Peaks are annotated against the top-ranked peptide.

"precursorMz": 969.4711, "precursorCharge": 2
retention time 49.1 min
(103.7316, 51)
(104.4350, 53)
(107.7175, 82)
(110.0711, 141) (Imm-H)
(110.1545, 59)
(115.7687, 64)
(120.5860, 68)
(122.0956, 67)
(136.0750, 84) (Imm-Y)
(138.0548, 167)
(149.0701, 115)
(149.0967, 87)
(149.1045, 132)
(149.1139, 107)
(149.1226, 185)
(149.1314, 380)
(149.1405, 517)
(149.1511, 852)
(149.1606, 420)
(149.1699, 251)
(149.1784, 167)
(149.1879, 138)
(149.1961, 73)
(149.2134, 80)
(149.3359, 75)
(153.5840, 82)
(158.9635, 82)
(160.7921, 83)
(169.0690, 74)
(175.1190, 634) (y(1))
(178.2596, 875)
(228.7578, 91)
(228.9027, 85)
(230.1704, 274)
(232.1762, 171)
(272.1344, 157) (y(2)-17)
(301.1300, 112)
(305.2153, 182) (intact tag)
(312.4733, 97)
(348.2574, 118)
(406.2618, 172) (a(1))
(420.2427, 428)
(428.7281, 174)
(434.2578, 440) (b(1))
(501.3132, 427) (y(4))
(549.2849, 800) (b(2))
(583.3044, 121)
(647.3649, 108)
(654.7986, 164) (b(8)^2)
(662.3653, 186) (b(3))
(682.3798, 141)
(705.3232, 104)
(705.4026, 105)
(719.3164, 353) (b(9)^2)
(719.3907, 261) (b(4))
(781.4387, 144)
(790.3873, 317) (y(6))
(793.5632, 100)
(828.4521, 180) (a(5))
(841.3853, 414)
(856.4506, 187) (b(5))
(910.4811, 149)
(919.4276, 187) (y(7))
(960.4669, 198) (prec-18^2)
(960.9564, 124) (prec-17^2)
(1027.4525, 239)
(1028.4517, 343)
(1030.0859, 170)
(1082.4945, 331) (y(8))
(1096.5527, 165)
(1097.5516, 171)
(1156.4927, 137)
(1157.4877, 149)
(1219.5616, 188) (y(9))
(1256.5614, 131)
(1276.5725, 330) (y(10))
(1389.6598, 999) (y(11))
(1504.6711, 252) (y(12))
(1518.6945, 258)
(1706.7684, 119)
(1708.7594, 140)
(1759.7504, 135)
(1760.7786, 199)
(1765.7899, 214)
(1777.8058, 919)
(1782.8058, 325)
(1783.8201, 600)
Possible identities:
- [+304.2071]-EDLGHYEC[+57.0215]ELVNR, 99%
Modified residues: a TMTpro tag on the N-terminus and carbamidomethylation on C8
Formula: C76[13C]7H129N21[15N]2O28S
Calculated mass: 1936.9274 Da
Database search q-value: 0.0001
Species: Mus musculus
Residues whose order the peaks leave open: L10-N12

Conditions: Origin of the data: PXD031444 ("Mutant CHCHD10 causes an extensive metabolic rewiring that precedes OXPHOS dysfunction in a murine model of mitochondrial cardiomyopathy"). Taxonomy: Mus musculus. Experimental condition: material: heart. Protease: trypsin. Spectra were recorded on Orbitrap Fusion Lumos using HCD fragmentation.